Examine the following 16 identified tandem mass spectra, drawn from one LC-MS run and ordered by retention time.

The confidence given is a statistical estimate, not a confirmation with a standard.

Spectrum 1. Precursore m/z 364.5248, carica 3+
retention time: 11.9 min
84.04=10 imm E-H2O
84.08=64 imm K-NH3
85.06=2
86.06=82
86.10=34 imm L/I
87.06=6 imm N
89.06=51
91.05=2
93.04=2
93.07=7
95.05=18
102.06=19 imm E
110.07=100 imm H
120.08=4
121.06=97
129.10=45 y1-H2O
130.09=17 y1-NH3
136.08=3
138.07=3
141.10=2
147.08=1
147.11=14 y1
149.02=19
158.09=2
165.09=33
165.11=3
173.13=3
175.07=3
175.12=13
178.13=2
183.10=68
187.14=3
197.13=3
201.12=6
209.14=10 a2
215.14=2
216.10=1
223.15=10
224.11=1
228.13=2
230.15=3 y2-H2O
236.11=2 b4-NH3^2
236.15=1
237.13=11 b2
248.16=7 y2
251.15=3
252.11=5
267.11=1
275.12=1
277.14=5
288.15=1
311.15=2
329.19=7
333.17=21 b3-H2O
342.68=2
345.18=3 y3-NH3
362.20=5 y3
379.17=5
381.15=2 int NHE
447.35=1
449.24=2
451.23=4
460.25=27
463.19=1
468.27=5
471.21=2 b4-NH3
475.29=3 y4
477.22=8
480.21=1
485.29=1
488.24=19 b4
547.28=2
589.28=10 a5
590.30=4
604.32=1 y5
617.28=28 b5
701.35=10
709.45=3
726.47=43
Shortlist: {"HVNHEINTK": "99%"}
Formula: C46H74N16O15; Mass error: +0.6 ppm; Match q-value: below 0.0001; Residues whose order the peaks leave open: H1-V2, N3-H4

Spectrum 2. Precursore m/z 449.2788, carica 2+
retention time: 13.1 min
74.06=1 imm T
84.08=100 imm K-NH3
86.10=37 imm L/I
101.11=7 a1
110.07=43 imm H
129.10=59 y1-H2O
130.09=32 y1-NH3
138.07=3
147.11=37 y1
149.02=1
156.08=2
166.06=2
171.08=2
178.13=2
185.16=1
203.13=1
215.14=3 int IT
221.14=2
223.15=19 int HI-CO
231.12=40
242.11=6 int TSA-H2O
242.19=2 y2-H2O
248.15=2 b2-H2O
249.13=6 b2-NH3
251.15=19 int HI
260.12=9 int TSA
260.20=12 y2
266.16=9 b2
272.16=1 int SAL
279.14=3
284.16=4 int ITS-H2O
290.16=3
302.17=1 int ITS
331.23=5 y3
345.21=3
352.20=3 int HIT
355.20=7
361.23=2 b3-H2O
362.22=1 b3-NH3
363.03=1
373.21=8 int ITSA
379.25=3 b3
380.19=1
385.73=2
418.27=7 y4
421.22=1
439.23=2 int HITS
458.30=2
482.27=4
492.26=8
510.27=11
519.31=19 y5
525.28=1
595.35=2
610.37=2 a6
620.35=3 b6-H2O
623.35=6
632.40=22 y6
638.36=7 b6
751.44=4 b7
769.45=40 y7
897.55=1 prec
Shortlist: {"KHITSALK": "99%"}
Formula: C40H72N12O11; Mass error: -1.5 ppm; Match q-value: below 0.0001; Residues whose order the peaks leave open: none

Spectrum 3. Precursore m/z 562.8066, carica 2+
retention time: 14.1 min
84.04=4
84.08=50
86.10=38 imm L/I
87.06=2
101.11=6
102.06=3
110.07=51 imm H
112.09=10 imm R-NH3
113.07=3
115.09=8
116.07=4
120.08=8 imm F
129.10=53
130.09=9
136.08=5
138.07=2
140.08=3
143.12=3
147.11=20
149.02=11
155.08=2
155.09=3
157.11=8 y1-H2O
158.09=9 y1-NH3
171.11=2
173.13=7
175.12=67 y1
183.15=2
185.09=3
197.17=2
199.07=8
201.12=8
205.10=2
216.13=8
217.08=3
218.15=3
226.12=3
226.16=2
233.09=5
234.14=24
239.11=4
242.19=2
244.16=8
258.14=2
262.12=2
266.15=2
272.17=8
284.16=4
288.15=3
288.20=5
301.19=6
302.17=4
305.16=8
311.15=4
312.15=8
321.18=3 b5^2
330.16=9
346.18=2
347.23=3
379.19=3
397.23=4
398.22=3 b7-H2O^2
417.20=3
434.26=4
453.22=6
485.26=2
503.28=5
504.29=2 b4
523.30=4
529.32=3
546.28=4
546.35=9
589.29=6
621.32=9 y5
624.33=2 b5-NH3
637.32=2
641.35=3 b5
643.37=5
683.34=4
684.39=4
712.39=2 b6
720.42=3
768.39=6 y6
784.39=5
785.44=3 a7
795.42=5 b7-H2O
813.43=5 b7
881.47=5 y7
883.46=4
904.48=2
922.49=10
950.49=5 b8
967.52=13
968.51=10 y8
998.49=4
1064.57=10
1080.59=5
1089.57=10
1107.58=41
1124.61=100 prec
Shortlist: {"RSIFHATHR": "99%"}
Formula: C49H77N19O12; Mass error: -1.1 ppm; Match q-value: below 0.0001; Residues whose order the peaks leave open: none
Probably mixed in: KDVTHEELR [z=2] - y2 288.20, y5 683.34, y6 784.39, y7 883.46, y8 998.49

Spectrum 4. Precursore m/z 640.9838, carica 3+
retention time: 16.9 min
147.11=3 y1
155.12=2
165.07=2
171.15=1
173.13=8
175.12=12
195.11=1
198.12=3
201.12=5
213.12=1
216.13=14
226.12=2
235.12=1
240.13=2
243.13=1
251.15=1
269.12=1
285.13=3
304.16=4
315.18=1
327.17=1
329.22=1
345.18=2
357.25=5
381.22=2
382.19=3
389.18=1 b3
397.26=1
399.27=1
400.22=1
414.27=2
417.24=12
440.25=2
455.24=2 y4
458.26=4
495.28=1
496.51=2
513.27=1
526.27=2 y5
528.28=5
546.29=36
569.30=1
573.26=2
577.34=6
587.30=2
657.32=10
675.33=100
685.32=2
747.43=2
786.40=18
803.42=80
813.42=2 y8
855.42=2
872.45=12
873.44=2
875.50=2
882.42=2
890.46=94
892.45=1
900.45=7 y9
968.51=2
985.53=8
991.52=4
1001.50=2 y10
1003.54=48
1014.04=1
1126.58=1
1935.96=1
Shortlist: {"M[Oxidation]QIGHHTVTSSSIAHGNK": "90%"}
Formula: C79H129N27O27S; Mass error: +1.2 ppm; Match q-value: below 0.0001; Residues whose order the peaks leave open: M1-I3, G4-V8, S11-I13, H15-N17

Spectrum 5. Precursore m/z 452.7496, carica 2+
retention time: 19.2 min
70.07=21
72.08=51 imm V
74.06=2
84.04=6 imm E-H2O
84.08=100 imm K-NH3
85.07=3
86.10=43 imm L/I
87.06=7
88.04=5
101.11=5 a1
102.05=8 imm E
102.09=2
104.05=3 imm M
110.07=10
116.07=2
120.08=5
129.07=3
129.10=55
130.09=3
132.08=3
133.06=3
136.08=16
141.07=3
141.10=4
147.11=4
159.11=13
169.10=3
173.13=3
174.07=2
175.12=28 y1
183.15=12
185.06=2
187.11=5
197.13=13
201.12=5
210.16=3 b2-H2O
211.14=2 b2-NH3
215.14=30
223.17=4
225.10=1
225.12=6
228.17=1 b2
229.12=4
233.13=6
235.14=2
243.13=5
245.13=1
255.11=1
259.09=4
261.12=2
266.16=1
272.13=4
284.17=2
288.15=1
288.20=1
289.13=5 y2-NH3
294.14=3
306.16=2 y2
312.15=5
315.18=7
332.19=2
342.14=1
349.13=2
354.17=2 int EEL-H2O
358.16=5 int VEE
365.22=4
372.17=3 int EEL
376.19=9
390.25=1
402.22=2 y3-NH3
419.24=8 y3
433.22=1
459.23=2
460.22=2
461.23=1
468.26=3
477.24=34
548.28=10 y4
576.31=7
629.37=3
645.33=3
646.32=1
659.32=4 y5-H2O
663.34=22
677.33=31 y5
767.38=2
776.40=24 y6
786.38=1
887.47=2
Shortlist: {"KVEELMR": "99%"}
Formula: C38H69N11O12S; Mass error: -0.2 ppm; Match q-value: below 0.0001; Residues whose order the peaks leave open: none

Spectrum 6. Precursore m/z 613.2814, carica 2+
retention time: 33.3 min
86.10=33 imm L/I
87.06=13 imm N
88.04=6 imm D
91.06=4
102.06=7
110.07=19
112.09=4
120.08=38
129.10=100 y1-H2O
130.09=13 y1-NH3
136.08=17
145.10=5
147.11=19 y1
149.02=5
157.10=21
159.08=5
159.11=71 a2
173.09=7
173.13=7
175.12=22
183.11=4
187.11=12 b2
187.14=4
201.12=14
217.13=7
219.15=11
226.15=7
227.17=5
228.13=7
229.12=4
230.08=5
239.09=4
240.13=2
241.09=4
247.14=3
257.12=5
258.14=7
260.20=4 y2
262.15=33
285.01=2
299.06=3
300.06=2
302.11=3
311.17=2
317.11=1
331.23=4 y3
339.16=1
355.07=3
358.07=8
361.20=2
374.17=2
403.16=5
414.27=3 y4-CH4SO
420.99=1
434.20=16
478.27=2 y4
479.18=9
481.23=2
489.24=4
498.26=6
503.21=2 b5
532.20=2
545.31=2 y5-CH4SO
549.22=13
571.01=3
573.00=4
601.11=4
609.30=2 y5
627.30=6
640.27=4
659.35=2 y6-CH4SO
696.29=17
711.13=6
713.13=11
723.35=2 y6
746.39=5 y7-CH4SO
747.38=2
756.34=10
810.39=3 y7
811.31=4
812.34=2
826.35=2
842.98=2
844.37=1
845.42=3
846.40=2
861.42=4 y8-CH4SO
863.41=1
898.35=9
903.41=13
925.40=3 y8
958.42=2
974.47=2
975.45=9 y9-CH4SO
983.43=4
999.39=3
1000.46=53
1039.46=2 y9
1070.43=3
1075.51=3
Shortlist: {"SVNDSNMM[Oxidation]ALK": "90%", "SVNDSNM[Oxidation]MALK": "5%"}
Formula: C48H84N14O19S2; Mass error: +0.3 ppm; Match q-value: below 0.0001; Residues whose order the peaks leave open: S1-V2

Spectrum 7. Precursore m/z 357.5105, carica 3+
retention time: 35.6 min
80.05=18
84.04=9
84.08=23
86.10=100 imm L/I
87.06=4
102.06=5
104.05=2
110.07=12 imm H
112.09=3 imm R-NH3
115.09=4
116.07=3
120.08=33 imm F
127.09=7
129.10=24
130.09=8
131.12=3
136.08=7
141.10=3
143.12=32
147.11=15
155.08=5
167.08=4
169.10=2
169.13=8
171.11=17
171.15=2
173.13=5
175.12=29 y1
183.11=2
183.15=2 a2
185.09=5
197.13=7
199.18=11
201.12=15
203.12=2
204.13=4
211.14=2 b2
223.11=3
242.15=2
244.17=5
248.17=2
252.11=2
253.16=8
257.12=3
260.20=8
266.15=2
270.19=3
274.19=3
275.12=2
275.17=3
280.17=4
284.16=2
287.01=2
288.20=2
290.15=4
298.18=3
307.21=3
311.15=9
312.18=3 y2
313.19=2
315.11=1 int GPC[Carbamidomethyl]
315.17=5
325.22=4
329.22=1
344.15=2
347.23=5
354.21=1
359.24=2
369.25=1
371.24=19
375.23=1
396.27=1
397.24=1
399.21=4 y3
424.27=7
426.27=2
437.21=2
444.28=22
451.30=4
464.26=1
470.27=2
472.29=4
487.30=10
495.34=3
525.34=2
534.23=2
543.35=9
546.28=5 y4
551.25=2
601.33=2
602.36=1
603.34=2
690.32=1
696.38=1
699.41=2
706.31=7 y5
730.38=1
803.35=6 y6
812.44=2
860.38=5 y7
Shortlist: {"LPGPC[Carbamidomethyl]FSHR": "99%"}
Formula: C47H71N15O12S; Mass error: -2.9 ppm; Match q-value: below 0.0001; Residues whose order the peaks leave open: L1-P2

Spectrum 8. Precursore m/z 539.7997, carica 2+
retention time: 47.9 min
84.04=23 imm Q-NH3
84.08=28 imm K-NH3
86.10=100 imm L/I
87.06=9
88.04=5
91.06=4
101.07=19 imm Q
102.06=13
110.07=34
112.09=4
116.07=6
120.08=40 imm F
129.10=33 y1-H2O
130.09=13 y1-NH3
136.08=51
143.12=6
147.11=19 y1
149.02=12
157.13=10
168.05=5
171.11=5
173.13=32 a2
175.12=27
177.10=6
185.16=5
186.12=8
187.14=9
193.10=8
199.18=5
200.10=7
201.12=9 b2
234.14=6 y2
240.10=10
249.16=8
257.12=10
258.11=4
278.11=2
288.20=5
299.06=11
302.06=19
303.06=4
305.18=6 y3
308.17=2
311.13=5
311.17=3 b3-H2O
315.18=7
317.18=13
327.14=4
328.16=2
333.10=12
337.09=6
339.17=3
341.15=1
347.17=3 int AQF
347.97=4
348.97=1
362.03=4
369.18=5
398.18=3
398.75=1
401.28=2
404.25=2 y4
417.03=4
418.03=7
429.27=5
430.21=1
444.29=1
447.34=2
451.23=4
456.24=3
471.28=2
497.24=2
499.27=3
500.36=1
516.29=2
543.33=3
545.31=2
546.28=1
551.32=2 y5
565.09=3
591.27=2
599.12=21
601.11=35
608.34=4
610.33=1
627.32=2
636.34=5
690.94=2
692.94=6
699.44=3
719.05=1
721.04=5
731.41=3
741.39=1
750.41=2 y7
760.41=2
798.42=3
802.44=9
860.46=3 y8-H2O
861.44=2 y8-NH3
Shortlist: {"SLQAQFVASK": "99%"}
Formula: C48H79N13O15; Mass error: +2.8 ppm; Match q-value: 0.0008; Residues whose order the peaks leave open: S1-L2, A4-Q5

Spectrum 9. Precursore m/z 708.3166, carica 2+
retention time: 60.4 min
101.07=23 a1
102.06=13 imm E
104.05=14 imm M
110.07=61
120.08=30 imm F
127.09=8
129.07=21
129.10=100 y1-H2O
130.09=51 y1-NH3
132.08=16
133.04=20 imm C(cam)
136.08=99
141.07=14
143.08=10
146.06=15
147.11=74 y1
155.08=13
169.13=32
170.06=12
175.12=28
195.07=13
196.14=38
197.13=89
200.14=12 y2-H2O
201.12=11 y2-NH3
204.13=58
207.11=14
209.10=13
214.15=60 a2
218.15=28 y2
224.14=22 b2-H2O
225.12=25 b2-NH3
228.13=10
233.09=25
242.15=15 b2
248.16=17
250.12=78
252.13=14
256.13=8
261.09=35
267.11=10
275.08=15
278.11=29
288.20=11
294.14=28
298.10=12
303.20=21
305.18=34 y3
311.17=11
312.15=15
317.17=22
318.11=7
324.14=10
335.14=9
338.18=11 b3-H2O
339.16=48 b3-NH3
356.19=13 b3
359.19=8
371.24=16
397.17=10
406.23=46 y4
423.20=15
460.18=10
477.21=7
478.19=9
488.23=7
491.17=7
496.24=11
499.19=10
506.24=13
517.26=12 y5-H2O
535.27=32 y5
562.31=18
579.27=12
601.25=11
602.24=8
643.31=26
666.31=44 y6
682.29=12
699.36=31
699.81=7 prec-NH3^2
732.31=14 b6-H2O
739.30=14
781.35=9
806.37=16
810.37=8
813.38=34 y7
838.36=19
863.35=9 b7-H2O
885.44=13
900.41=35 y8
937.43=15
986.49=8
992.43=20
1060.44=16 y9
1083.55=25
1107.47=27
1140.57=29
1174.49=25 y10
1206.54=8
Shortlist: {"QLNC[Carbamidomethyl]SFMETSAK": "99%"}
Formula: C58H94N16O21S2; Mass error: -2.4 ppm; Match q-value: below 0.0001; Residues whose order the peaks leave open: Q1-L2

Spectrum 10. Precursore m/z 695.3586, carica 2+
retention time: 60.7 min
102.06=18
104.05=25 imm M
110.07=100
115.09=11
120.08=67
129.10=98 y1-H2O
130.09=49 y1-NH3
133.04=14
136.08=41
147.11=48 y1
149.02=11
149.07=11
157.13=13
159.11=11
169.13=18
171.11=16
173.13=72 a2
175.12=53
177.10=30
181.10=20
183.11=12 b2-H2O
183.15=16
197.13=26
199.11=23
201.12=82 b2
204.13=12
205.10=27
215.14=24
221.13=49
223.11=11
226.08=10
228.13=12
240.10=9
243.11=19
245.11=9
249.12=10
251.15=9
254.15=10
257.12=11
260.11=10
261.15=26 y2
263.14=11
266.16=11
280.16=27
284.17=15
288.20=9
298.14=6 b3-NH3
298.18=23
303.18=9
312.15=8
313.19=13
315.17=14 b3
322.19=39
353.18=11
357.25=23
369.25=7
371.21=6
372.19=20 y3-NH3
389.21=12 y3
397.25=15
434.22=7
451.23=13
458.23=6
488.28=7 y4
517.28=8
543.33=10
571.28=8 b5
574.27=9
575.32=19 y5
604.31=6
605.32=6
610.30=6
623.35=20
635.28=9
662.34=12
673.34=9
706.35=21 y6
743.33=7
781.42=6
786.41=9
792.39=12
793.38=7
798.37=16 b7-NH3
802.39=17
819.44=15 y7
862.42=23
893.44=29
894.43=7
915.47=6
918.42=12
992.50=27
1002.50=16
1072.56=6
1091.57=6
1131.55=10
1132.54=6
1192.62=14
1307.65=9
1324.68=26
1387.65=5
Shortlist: {"SLNQQLMSVQNK": "99%"}
Formula: C57H100N18O20S; Mass error: -4.0 ppm; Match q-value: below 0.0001; Residues whose order the peaks leave open: S1-L2
Probably mixed in: VPTVVTSTSC[Carbamidomethyl]PIK [z=2] - b2 197.13, b3 298.18, y3 357.25, y4 517.28, y5 604.31, y7 792.39, y8 893.44, y9 992.50, y10 1091.57, y11 1192.62

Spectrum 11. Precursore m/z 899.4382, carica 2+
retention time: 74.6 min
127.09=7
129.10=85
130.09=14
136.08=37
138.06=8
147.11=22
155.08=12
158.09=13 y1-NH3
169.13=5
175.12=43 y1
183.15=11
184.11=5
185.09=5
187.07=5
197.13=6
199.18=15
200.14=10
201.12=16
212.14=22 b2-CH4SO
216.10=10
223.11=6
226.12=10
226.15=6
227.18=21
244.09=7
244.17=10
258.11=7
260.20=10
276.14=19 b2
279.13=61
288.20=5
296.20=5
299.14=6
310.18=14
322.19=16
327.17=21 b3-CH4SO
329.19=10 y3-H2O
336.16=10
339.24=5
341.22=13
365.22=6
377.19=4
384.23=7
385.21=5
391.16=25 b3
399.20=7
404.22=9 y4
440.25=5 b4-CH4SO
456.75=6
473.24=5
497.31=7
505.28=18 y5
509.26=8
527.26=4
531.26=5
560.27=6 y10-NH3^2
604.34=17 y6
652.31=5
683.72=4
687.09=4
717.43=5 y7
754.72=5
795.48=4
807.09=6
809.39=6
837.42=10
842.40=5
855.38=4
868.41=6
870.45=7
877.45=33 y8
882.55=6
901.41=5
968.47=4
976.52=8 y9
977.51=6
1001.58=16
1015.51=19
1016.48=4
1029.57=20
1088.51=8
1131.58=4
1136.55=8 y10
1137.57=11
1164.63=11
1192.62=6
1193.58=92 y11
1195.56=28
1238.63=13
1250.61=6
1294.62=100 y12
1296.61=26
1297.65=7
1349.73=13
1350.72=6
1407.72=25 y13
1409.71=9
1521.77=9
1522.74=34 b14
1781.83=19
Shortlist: {"M[Oxidation]KDITGC[Carbamidomethyl]VC[Carbamidomethyl]LVTGATR": "99%"}
Formula: C72H128N22O25S3; Mass error: +2.0 ppm; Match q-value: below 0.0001; Residues whose order the peaks leave open: M1-K2, G13-A14

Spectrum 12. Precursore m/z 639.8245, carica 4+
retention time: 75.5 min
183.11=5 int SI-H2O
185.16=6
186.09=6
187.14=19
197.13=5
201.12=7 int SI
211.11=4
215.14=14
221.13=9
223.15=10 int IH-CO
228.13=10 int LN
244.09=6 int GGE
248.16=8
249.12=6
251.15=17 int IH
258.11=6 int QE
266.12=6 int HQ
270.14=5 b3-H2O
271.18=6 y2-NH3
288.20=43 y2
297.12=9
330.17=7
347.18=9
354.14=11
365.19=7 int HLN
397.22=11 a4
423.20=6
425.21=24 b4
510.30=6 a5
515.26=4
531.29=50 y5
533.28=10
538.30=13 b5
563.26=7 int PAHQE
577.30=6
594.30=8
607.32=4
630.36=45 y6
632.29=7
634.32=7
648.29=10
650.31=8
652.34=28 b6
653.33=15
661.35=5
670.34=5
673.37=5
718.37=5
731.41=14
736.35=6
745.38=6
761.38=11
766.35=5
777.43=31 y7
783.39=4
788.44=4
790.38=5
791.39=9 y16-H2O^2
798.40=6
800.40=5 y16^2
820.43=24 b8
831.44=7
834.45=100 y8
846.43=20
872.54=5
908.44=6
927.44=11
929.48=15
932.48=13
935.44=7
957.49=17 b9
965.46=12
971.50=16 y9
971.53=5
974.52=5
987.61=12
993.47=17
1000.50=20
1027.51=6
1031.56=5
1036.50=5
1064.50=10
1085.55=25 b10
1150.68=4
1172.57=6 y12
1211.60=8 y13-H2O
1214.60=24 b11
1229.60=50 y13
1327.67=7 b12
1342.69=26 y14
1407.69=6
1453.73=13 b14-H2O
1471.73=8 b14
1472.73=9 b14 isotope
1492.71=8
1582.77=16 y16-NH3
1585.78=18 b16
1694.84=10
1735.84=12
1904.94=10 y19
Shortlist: {"SSIHLNPAHQEIGSGGHGFVGGEIR": "99%"}
Formula: C110H170N36O35; Mass error: +2.3 ppm; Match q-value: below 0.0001; Residues whose order the peaks leave open: S1-H4, P7-A8, G21-E23, I24-R25

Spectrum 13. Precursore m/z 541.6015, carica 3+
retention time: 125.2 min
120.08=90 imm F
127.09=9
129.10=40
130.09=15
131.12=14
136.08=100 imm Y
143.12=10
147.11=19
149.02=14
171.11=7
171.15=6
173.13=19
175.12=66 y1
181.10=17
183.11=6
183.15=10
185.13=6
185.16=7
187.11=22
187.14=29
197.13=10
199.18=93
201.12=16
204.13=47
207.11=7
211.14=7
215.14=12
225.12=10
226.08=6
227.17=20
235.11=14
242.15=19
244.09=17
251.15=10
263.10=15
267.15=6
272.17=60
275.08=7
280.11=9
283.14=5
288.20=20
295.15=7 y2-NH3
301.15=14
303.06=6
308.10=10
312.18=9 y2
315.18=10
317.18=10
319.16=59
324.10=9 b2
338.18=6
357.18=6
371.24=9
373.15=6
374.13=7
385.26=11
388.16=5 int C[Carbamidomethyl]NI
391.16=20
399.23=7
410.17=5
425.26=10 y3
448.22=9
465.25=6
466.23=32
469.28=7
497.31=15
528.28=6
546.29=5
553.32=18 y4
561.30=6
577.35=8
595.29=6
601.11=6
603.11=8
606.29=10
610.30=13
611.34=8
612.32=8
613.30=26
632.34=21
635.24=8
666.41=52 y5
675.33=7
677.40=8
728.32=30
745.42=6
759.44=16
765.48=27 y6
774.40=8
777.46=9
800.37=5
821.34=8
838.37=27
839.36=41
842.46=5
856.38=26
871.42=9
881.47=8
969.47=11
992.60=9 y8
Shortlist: {"YC[Carbamidomethyl]FC[Carbamidomethyl]NIVLQLHR": "99%"}
Formula: C72H111N21O18S2; Mass error: -1.9 ppm; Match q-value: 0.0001; Residues whose order the peaks leave open: Y1-C2, F3-C4, N5-I6

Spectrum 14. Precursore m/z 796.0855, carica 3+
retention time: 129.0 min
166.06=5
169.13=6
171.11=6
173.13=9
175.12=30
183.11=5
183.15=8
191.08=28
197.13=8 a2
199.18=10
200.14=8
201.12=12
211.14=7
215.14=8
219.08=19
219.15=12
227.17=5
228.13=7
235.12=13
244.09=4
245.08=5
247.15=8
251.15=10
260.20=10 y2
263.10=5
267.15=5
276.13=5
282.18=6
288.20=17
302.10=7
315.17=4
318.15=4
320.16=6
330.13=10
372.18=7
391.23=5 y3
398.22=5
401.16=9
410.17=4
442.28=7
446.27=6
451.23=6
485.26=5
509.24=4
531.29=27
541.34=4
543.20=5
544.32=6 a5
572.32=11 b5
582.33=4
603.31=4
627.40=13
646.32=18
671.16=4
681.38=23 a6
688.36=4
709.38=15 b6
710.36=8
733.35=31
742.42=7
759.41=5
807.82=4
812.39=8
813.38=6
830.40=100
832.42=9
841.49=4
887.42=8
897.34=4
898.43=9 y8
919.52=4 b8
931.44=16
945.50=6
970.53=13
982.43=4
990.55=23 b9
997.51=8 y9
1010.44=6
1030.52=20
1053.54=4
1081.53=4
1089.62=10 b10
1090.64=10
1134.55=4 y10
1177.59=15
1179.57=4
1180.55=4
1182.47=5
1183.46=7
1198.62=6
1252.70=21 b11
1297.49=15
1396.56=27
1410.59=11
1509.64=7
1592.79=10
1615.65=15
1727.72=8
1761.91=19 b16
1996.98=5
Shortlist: {"[Gln->pyro-Glu]-QLLPHHPLAVYHVSGEYAMLK": "90%"}
Formula: C112H168N28O28S; Mass error: +1.8 ppm; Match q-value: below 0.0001; Residues whose order the peaks leave open: Q1-H5, P7-L8, S14-E16, Y17-A18, L20-K21
Probably mixed in: VFFDIEVDGKPLGR [z=2] - y1 175.12, b2 247.15, y4 442.28, b4 509.24, y6 627.40, y7 742.42, y8 841.49, y9 970.53

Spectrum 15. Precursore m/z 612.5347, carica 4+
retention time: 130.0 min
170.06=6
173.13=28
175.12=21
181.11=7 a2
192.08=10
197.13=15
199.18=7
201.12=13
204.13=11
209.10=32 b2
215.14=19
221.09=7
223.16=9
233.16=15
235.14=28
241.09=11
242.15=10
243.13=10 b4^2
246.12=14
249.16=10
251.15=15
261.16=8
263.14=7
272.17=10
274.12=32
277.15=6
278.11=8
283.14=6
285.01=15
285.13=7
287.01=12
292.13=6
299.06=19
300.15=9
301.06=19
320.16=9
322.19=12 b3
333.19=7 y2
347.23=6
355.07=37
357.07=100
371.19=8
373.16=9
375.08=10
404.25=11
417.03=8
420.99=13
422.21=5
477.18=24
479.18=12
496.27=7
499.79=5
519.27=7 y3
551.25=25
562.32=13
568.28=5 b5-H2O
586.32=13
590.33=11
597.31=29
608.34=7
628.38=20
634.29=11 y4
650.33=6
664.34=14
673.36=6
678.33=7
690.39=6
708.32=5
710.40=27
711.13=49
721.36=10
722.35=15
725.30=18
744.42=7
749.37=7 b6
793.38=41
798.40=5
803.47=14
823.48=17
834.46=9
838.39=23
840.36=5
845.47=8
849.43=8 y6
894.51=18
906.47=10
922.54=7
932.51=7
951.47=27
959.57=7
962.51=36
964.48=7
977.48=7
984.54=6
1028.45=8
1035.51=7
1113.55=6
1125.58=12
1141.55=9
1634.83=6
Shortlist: {"AHLYTYHFTDSFDSKDWWK": "90%"}
Formula: C117H151N27O32; Mass error: +3.2 ppm; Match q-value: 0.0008; Residues whose order the peaks leave open: A1-H2, T5-Y6, H7-D13, S14-K15, W18-K19

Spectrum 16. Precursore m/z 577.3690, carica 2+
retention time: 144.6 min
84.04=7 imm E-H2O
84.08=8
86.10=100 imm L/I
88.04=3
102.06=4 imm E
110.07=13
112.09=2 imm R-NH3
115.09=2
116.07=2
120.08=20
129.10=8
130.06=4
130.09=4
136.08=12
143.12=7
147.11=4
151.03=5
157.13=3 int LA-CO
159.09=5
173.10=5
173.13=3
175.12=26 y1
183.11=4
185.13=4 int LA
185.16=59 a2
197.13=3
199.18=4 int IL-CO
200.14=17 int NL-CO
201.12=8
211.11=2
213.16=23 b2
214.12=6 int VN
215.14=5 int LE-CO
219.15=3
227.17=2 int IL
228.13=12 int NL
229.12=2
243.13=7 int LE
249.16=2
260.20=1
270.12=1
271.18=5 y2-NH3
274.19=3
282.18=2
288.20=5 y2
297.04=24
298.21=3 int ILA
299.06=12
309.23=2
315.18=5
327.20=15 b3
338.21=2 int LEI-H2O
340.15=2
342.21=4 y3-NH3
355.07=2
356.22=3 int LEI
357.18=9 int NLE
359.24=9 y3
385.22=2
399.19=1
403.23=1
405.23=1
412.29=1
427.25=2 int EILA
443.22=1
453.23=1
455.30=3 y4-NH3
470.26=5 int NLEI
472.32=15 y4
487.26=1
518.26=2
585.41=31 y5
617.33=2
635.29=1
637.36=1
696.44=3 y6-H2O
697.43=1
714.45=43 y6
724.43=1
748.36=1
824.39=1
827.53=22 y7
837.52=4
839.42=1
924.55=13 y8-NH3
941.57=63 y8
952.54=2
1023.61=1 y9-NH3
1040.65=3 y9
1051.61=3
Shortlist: {"LVNLEILALR": "99%"}
Formula: C53H96N14O14; Mass error: +0.3 ppm; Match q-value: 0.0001; Residues whose order the peaks leave open: none

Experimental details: The sample material stems from Schistosoma mansoni. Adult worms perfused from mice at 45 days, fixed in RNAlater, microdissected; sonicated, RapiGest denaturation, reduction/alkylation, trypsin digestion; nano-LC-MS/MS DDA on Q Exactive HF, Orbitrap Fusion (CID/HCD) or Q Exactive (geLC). The sample: material: male head; time: adult, 45 days after mouse infection; sex: male. Proteolysis: trypsin.